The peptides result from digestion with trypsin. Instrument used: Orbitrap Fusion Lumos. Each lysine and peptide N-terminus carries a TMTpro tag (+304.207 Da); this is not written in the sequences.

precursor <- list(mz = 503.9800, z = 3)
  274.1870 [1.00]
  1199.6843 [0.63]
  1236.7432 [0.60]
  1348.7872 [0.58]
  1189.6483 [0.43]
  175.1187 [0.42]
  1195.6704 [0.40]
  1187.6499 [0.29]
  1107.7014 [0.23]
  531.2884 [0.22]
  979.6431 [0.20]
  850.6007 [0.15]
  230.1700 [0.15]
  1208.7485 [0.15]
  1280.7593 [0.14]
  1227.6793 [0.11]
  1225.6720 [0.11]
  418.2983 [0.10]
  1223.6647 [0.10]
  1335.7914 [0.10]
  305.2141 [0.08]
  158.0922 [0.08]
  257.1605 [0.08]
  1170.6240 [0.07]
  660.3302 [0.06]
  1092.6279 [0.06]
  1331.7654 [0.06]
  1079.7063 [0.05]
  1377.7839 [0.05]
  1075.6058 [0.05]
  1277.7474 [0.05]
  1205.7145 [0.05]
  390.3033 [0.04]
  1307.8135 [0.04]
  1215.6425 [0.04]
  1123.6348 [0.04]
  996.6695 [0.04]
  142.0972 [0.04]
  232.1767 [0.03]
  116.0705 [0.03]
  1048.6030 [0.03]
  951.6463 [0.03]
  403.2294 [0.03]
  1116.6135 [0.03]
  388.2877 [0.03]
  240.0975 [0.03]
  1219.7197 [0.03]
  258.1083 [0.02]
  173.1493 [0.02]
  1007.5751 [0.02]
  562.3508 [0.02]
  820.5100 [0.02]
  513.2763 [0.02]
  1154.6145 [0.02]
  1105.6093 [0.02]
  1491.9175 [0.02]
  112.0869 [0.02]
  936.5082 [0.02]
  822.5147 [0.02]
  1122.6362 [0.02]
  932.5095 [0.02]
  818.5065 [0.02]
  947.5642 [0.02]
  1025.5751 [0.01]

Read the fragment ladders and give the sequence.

The precursor sits at m/z 503.9800 with charge 3+, so the neutral mass is 1508.918 Da.

We read the y series from the C-terminus, starting from water plus a proton (19.018):
y1 175.1187: +156.1009 = R
y2 274.1870: +99.0683 = V
y3 403.2294: +129.0424 = E
y4 531.2884: +128.0590 = Q
y5 660.3302: +129.0418 = E
y6 1092.6279: +432.2977 = K(+304.21)
The last y ion falls 417.30 short of MH+, which corresponds to L/I with the terminal +304.21

Reading the b ions from the N-terminus, with a proton (1.007) as the start:
b1 418.2983: +417.2910 = L/I with the terminal +304.21
b2 850.6007: +432.3024 = K(+304.21)
b3 979.6431: +129.0424 = E
b4 1107.7014: +128.0583 = Q
b5 1236.7432: +129.0418 = E
Spacing between the final b ion and MH+ minus water: 255.17 = maybe R + V; order not shown

The sequence assigned to this spectrum is LKEQEVR, and its computed mass is 1508.917 Da. The ladders do not distinguish L from I.

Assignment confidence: almost certain
Assigned peaks: 175.12 is y1 | 274.19 is y2 | 403.23 is y3 | 531.29 is y4 | 660.33 is y5 | 1092.63 is y6 | 418.30 is b1 | 850.60 is b2 | 979.64 is b3 | 1107.70 is b4 | 1236.74 is b5 | 158.09 is y1-NH3 | 257.16 is y2-NH3 | 513.28 is y4-H2O | 1075.61 is y6-NH3 | 1219.72 is b5-NH3 | 390.30 is a1 | 951.65 is a3 | 1079.71 is a4 | 1208.75 is a5 | 240.10 is int EQ-H2O | 258.11 is int EQ | 562.35 is int KE | 112.09 is imm R-NH3 | 305.21 is tag ion